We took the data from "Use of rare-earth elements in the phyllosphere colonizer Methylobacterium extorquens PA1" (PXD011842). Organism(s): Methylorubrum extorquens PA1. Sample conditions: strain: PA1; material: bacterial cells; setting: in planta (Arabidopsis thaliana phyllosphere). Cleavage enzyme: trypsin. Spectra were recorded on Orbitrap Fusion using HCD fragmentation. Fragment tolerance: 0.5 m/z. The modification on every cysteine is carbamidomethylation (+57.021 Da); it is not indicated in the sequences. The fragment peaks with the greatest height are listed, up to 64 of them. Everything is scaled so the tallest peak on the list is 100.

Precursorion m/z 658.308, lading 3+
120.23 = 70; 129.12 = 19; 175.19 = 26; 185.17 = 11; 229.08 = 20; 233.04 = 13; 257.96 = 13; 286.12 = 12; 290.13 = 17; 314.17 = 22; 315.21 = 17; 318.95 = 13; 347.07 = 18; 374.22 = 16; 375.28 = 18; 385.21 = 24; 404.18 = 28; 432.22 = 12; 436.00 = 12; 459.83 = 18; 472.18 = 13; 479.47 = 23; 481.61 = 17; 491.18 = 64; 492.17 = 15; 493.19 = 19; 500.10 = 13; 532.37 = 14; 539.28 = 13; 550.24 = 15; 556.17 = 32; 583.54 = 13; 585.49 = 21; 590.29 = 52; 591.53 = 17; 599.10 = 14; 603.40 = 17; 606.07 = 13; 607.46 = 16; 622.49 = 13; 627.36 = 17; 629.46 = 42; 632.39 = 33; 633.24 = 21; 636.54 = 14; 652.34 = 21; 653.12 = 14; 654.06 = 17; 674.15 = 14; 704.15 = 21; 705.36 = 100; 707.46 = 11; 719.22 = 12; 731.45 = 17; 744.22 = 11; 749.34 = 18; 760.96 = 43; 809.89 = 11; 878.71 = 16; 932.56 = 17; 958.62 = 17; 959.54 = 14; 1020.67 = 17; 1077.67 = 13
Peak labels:
- Imm-F, 120.23
- y1, 175.19
- a2, 233.04
- y2-NH3, 286.12
- y3, 404.18
- y4, 491.18
- y4 M+1, 492.17
- y10^2, 539.28
- b5, 550.24
- y5, 590.29
- precursor-H2O^3, 652.34
- y6, 705.36
- b7, 749.34
Peptide: EMAAFAQFGSDLDVSTQR (confidence 0.99)
Modifications: none
Formula: C84H129N23O30S
Theoretical neutral mass: 1971.8996 Da
Explained intensity: 33%
Bonds covered: 8 of 17
From protein: ATP synthase subunit alpha (atpA, A9W2R3)
Taxon: Methylorubrum extorquens
Observed mass: 1971.902 Da